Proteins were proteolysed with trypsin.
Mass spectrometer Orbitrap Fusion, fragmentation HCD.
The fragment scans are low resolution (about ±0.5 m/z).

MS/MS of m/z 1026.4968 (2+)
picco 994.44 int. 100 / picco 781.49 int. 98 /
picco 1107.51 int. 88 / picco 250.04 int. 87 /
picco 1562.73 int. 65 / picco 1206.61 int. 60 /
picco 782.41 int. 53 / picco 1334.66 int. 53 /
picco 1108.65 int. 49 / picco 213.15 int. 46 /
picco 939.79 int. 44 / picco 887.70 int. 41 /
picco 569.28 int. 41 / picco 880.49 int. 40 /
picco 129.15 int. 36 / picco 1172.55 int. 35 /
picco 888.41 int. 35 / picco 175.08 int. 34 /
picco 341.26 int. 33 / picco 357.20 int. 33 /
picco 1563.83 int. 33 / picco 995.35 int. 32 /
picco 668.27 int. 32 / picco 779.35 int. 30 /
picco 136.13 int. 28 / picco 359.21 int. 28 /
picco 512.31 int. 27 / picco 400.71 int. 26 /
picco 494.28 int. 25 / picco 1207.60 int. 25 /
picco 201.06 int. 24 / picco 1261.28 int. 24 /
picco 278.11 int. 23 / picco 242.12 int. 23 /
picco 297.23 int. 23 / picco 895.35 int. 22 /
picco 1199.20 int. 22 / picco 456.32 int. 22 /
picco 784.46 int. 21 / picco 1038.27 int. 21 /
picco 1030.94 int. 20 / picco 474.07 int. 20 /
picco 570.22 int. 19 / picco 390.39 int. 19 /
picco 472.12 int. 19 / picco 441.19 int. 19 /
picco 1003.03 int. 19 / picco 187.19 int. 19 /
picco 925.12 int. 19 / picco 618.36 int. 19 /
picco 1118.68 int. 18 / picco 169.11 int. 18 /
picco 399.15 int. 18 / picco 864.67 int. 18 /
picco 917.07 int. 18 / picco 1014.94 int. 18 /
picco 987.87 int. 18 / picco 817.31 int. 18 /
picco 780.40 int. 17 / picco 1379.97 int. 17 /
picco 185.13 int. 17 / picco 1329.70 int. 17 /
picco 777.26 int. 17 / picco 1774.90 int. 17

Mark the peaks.
  175.08 y1 +R
  359.21 y3 +AL
  618.36 y6 +GSD
  781.49 y7 +Y
  880.49 y8 +V
  994.44 y9 +N
  1107.51 y10 +I
  1206.61 y11 +V
  1334.66 y12 +Q
  668.27 y12²⁺
  1562.73 y14 +PM
  1774.90 y16 +PD
  888.41 y16²⁺
  278.11 b2 +NY
  1172.55 b10
  341.26 y3-H2O
  456.32 y4-H2O
  357.20 b3-H2O
  472.12 b4-H2O
  569.28 b5-H2O
  250.04 a2
  136.13 immonium Y
  782.41 y7 13C
  995.35 y9 13C
  1108.65 y10 13C
  1207.60 y11 13C
  1563.83 y14 13C

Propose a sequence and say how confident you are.
NYPDPMQVINVYGSDALR
Conf.: 0.99

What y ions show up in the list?
y1, y3, y6, y7, y8, y9, y10, y11, y12, y14 and y16.

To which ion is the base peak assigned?
Ion y9 is the peak at m/z 994.44: the last 9 residues (NVYGSDALR), charge 1+.

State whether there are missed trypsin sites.
None present.

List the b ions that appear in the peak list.
b2 and b10.